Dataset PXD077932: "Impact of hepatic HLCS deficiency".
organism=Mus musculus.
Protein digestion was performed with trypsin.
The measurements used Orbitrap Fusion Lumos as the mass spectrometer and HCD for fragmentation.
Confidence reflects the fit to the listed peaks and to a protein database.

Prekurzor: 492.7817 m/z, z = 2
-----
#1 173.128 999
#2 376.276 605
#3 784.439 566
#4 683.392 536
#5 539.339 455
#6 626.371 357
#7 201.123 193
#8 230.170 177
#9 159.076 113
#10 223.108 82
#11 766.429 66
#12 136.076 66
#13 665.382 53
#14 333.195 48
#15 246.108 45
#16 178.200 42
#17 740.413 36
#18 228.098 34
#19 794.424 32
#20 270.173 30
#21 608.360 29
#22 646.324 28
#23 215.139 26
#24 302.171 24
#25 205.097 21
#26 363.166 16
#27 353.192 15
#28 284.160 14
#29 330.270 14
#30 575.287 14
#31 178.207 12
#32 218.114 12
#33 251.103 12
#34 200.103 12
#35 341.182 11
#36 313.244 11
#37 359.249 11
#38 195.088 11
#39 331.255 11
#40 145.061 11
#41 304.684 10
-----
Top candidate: SITGSYK(+229.16) [very strong, 99%]
Calculated mass: 983.5491 Da | Precursor mass error: -0.2 ppm | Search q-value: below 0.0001 | Organism: Mus musculus | Observed mass: 983.549 Da | Residues whose order the peaks leave open: S1-I2
Labelled peaks:
-----
#1 173.128 999 a(2)
#2 376.276 605 y(1)
#3 784.439 566 y(5)
#4 683.392 536 y(4)
#5 539.339 455 y(2)
#6 626.371 357 y(3)
#7 201.123 193 b(2)
#8 230.170 177 intact tag
#9 159.076 113 TG internal
#10 223.108 82 SY-CO internal
#11 766.429 66 y(5)-H2O
#12 136.076 66 Y immonium
#13 665.382 53 y(4)-H2O
#14 333.195 48 y(4)-H2O^2
#15 246.108 45 TGS internal
#16 178.200 42 n/a
#17 740.413 36 n/a
#18 228.098 34 TGS-H2O internal
#19 794.424 32 n/a
#20 270.173 30 n/a
#21 608.360 29 y(3)-H2O
#22 646.324 28 n/a
#23 215.139 26 IT internal
#24 302.171 24 b(3)
#25 205.097 21 n/a
#26 363.166 16 n/a
#27 353.192 15 n/a
#28 284.160 14 b(3)-H2O
#29 330.270 14 n/a
#30 575.287 14 n/a
#31 178.207 12 n/a
#32 218.114 12 n/a
#33 251.103 12 SY internal
#34 200.103 12 n/a
#35 341.182 11 b(4)-H2O
#36 313.244 11 n/a
#37 359.249 11 y(1)-NH3
#38 195.088 11 n/a
#39 331.255 11 n/a
#40 145.061 11 GS internal
#41 304.684 10 n/a
-----